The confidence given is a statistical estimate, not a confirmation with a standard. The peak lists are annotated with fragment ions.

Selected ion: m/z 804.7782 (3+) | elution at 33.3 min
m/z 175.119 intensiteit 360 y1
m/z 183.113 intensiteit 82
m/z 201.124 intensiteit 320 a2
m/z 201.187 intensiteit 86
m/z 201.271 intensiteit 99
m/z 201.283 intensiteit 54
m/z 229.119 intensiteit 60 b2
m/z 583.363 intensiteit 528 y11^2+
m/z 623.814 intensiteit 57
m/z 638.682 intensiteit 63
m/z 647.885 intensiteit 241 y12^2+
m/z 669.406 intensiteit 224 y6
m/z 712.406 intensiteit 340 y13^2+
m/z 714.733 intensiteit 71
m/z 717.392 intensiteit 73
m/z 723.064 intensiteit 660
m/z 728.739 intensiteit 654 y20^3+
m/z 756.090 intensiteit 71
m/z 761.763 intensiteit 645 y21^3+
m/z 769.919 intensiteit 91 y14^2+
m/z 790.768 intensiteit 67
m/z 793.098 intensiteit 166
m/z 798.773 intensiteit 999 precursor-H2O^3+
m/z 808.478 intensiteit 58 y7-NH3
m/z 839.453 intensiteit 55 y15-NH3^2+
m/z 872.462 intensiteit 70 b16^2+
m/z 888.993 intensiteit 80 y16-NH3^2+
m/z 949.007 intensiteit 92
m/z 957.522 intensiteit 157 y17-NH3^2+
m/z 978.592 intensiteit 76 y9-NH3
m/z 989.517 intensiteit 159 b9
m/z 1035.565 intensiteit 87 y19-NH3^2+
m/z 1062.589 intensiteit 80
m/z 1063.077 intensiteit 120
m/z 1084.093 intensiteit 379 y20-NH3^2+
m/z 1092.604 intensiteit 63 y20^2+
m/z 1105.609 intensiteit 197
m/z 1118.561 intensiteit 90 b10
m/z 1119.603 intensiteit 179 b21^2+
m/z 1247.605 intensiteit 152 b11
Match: EVPGVHVRDEEGLGIRPNIGIR (0.90)
Elemental formula: C104H174N34O32
Share of listed intensity explained: 75%
Bonds covered: 8 of 21
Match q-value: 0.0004
From protein: Putative Iron(III) dicitrate transport protein FecA (NITINOP_1884, A0A0S4KUJ1)
Residues: 115-136
Protein's organism: Candidatus Nitrospira

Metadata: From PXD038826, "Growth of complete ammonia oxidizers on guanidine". This sample is of Candidatus Nitrospira inopinata origin. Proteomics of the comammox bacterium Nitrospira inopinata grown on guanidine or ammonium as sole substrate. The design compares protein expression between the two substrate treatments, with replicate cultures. The digestion used trypsin. MS2 spectra: HCD, acquired on Q Exactive HF.